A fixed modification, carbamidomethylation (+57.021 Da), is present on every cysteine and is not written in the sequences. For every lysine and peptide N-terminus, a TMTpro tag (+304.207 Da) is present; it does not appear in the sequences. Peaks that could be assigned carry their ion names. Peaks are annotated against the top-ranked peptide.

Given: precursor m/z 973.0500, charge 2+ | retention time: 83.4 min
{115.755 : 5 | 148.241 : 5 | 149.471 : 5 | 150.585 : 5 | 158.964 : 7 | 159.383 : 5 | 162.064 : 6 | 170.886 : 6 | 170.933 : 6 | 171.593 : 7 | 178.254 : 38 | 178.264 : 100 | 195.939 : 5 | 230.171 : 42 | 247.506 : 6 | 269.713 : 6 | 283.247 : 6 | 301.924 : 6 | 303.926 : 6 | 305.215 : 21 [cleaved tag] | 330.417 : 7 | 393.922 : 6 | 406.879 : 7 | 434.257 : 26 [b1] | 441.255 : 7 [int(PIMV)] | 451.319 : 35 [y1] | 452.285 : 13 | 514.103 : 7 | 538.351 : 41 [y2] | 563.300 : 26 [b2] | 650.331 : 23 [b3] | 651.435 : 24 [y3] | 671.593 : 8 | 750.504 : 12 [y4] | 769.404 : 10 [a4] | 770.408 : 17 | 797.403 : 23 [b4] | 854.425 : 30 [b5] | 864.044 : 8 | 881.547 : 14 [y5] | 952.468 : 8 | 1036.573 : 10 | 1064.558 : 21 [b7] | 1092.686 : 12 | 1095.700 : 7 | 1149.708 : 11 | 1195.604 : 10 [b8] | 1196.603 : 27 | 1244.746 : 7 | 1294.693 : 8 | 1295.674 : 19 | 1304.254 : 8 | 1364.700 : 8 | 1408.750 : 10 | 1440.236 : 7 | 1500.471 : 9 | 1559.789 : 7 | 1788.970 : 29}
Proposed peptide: EESFGPIMVISK
Confidence in the match: firm, 99%
Error: -1.7 ppm | Explained intensity: 38% | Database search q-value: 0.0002 | Source protein: Mitochondrial 10-formyltetrahydrofolate dehydrogenase (Aldh1l2, Q8K009) | Protein positions: 824-835 | Neutral mass: 1944.085 Da | Order not shown by the fragments: P6-I7

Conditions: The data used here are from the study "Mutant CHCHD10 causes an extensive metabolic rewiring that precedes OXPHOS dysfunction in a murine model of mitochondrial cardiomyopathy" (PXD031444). Biological source: Mus musculus. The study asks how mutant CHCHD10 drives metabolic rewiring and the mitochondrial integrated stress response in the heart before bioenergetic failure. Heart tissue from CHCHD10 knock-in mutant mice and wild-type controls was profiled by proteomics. Experimental condition: material: heart. The proteins had been digested by trypsin. The peptide ions were fragmented by HCD; the mass spectrometer was Orbitrap Fusion Lumos.